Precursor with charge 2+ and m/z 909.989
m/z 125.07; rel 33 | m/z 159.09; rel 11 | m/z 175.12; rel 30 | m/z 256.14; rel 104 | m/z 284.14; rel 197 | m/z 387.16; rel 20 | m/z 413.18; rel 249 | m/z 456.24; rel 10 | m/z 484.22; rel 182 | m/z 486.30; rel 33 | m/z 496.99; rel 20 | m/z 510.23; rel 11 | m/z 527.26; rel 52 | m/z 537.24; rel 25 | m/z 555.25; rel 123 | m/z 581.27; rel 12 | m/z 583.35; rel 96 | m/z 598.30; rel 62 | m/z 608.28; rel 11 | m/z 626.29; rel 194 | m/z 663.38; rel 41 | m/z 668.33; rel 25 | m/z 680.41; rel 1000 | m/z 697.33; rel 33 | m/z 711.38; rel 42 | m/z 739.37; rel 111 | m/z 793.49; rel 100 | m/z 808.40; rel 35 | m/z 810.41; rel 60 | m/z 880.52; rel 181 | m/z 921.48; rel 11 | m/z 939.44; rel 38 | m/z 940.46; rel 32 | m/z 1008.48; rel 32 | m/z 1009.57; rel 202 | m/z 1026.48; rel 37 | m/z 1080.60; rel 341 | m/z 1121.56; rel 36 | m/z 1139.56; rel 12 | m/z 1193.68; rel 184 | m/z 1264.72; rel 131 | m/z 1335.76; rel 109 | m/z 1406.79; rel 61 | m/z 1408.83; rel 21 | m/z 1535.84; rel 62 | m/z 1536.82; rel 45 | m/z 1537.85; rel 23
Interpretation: PWEAAALAESLPPPTLR
Confidence in the match: secure, 99%
PTMs: none
Elemental formula: C84H131N21O24
Monoisotopic mass: 1817.9676 Da
Observed mass: 1817.963 Da
Annotation: 159.09: imm(W) | 175.12: y1 | 256.14: a2 | 284.14: b2 | 387.16: internal-WEA | 413.18: b3 | 484.22: b4 | 486.30: y4 | 537.24: b5-H2O | 555.25: b5 | 583.35: y5 | 598.30: a6 | 608.28: b6-H2O | 626.29: b6 | 663.38: y6-NH3 | 680.41: y6 | 711.38: a7 | 739.37: b7 | 793.49: y7 | 810.41: b8 | 880.52: y8 | 1008.48: b10-H2O | 1009.57: y9 | 1026.48: b10 | 1080.60: y10 | 1121.56: b11-H2O | 1139.56: b11 | 1193.68: y11 | 1264.72: y12 | 1335.76: y13 | 1406.79: y14 | 1535.84: y15

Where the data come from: Organism(s): Homo sapiens. Proteolytic enzyme: trypsin. MS2 fragmentation method: HCD.